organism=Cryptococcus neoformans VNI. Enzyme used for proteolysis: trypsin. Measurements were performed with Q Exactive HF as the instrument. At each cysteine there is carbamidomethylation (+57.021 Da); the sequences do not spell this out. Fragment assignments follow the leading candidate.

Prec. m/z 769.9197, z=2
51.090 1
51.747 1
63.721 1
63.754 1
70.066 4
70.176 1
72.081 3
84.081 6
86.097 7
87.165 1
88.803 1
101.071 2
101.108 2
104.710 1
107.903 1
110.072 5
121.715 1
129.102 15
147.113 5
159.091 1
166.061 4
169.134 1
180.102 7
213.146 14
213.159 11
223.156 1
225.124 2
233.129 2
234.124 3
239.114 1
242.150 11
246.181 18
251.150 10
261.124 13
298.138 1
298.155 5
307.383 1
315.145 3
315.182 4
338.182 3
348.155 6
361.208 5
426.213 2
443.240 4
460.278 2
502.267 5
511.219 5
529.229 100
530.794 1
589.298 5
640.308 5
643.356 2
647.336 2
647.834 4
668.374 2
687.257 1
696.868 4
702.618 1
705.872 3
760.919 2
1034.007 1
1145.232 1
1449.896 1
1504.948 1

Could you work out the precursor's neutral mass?
In daltons, 1537.825, from (m/z − 1.00728) × 2.

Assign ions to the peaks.
147.113 y1 +K, 246.181 y2 +V, 361.208 y3 +D, 460.278 y4 +V, 668.374 y6 +AH, 705.872 y12^2, 315.182 b2 +KW, 443.240 b3 +Q, 643.356 b5 +SL, 647.336 b11^2, 696.868 b12^2 +V, 129.102 y1-H2O, 298.155 b2-NH3, 426.213 b3-NH3, 101.108 a1, 760.919 precursor-H2O^2, 72.081 immonium V, 84.081 immonium K-NH3, 86.097 immonium L/I, 101.071 immonium Q, 110.072 immonium H, 159.091 immonium W

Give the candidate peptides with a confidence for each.
1) KWQSLVEAHVDVK (prob. 99%)